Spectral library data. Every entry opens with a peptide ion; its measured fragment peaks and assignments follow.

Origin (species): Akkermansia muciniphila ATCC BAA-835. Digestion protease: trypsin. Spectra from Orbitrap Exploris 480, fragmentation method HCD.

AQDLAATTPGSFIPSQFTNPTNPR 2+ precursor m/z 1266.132
272.172[23] (y(2)),300.155[9] (internal DLA),
315.130[25] (b(3)),371.194[12] (internal DLAA),
411.187[9] (b(4)-NH3),428.212[13] (b(4)),
429.230[10],454.228[9],
482.226[7] (b(5)-NH3),499.253[15] (b(5)),
502.269[9] (internal PGSFI),570.287[16] (b(6)),
582.284[11],584.315[34] (y(5)),
612.284[16],653.321[12] (b(7)-H2O),
655.329[23],671.333[8] (b(7)),
683.338[11],698.359[9] (y(6)),
736.361[13],754.373[26] (b(8)-H2O),
772.382[13] (b(8)),799.403[8] (y(7)),
838.377[13],880.945[12],
946.472[10] (y(8)),1011.479[10],
1248.616[11],1257.635[12],
1258.617[100] (y(11)),1371.713[16] (y(12)),
1372.695[11],1518.769[7] (y(13)),
1519.772[7] (y(13) isotope),1759.889[65] (y(16)),
1760.868[70],1761.830[20],
1860.937[11] (y(17)),1962.970[9]
Estimated probability: 99%

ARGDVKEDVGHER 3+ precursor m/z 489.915
102.055[4] (imm E),129.102[30],
147.113[3],158.093[3] (y(1)-NH3),
175.119[20] (y(1)),234.145[3],
246.156[100],249.626[3] (y(4)²⁺),
299.160[4] (y(5)²⁺),304.162[3] (y(2)),
305.181[3] (b(6)-H2O²⁺),361.182[4],
369.697[9] (b(7)-H2O²⁺),371.692[2],
373.206[3],378.706[10] (b(7)²⁺),
400.193[31] (b(4)),412.190[5] (y(7)-H2O²⁺),
421.195[4] (y(7)²⁺),436.217[20] (b(8)²⁺),
441.218[6] (y(3)),471.270[2] (a(5)),
471.750[8],472.214[8],
473.199[2],483.909[17] (precursor-H2O³⁺),
498.242[30] (y(4)),499.258[22] (b(5)),
516.290[8],534.774[6] (y(9)²⁺),
547.784[3],568.791[2],
597.307[20] (y(5)),598.321[3],
627.358[9] (b(6)),712.336[22] (y(6)),
756.397[3] (b(7)),823.374[2] (y(7)-H2O),
841.377[18] (y(7)),871.432[6] (b(8))
Estimated probability: 99%